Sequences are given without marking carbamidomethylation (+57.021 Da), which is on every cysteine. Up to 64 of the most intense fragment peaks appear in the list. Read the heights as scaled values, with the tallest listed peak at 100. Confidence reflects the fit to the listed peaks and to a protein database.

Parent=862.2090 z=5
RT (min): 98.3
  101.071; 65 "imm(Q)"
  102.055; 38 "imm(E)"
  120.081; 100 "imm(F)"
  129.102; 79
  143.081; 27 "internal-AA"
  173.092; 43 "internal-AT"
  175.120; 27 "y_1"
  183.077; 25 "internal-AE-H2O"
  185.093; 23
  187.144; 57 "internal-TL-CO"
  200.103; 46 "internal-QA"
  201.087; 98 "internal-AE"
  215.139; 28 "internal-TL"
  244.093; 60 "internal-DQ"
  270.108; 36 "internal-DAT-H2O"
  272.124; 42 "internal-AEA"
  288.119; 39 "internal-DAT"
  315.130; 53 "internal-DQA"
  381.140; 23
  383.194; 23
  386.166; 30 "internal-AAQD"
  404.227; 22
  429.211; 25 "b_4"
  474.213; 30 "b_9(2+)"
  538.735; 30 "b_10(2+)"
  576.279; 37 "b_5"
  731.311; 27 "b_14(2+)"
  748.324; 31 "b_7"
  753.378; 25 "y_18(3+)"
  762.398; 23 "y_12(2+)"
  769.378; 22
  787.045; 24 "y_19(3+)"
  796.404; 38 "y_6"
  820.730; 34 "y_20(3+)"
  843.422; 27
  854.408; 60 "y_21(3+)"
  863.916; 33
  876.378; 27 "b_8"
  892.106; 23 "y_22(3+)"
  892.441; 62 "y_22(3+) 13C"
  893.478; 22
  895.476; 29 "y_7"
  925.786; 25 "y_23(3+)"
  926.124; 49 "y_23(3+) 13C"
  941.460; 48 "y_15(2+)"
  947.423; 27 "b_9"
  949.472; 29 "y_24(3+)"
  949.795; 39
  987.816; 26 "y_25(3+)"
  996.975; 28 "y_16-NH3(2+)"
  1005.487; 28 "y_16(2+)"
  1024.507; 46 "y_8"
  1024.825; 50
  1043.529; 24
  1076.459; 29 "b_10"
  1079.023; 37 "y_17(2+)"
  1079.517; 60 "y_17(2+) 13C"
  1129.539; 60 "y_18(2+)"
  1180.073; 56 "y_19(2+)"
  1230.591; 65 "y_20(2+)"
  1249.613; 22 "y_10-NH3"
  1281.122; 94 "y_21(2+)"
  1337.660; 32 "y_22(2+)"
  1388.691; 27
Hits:
- GNKEFGDQAEAAQDATLTTTTFQNEDEKNKEVYM[+15.9949]TPLR | 0.99
Modifications: oxidation on M34
Monoisotopic mass: 4305.9972 Da
Error: +2.7 ppm
Intensity explained: 84%
Cleavages seen: 22 of 37
Protein's organism: Homo sapiens
Residues whose order the peaks leave open: G1-E4, G6-D7, A11-Q13, N24-D26, E27-K30, Y33-L37

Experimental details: Species of origin: Homo sapiens. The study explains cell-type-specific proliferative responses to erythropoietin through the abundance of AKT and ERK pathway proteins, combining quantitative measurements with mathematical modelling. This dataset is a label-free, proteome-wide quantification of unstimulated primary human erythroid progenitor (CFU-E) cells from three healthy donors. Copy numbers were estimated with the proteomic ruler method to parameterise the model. Experimental condition: strain: primary erythroid progenitor (CFU-E) cells; material: whole cell lysate; clinical group: healthy donor; treatment: unstimulated, growth factor deprived; method: label-free LC-MS/MS, Q Exactive. The digesting enzyme was trypsin. Note that fragmentation was by HCD.